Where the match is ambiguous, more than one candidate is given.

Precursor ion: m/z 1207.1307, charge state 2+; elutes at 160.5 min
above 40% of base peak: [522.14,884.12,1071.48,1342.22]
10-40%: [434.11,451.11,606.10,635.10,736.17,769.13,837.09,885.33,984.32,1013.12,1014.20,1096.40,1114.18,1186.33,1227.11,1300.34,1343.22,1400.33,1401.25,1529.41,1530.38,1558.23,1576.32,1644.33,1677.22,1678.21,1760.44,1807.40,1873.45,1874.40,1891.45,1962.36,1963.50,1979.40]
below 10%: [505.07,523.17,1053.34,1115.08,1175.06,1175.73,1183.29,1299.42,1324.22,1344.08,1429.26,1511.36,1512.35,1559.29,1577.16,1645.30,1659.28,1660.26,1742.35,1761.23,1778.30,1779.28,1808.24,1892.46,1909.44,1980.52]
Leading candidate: (tmtpro)-EATYDETIDSFTTIAK(tmtpro)
ID confidence: 99%
Next best: n/a
PTMs: a TMTpro tag on the N-terminus and a TMTpro tag on K16
Molecular formula: C95[13C]14H171N19[15N]4O37
Calculated mass: 2412.2557 Da
Precursor error: -3.7 ppm
Cleavages seen: 14 of 15
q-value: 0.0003
Measured neutral mass: 2412.247 Da
Explained peaks: 451.11 (y1 +K(tmtpro)), 522.14 (y2 +A), 635.10 (y3 +I), 736.17 (y4 +T), 837.09 (y5 +T), 984.32 (y6 +F), 1071.48 (y7 +S), 1186.33 (y8 +D), 1299.42 (y9 +I), 1400.33 (y10 +T), 1529.41 (y11 +E), 505.07 (b2 +(tmtpro)-EA), 606.10 (b3 +T), 769.13 (b4 +Y), 884.12 (b5 +D), 1013.12 (b6 +E), 1114.18 (b7 +T), 1227.11 (b8 +I), 1342.22 (b9 +D), 1429.26 (b10 +S), 1576.32 (b11 +F), 1891.45 (b14 +TTI), 1053.34 (y7-H2O), 1324.22 (b9-H2O), 1659.28 (b12-H2O), 1760.44 (b13-H2O), 1873.45 (b14-H2O), 434.11 (b1 or y1-NH3), 523.17 (y2 M+1), 1014.20 (b6 M+1), 1115.08 (b7 M+1), 1343.22 (b9 M+1), 1530.38 (y11 M+1), 1577.16 (b11 M+1), 1660.26 (b12-H2O M+1), 1874.40 (b14-H2O M+1), 1892.46 (b14 M+1)

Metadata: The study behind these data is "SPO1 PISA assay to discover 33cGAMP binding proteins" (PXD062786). Source organism: Bacillus phage SPO1. Infected lysate plus ligand (200 µM) heated 48–58 °C; soluble fraction reduced, alkylated, precipitated, trypsin/LysC digested, TMTpro 16-plex labelled, pooled, high-pH fractionated (6); Orbitrap Eclipse with FAIMS, 180-min nanoLC, SPS-MS3 quantification. The sample: material: phage-infected cell lysate; extract: soluble protein after heat treatment (PISA); multiplexed conditions: buffer control, 3′3′-cGAMP 200 µM, 3′3′-cGG 200 µM; heat gradient 48–58 °C. Protease used: trypsin. Spectra were recorded on Orbitrap Eclipse using CID fragmentation. MS2 resolution: low (0.5 m/z tolerance).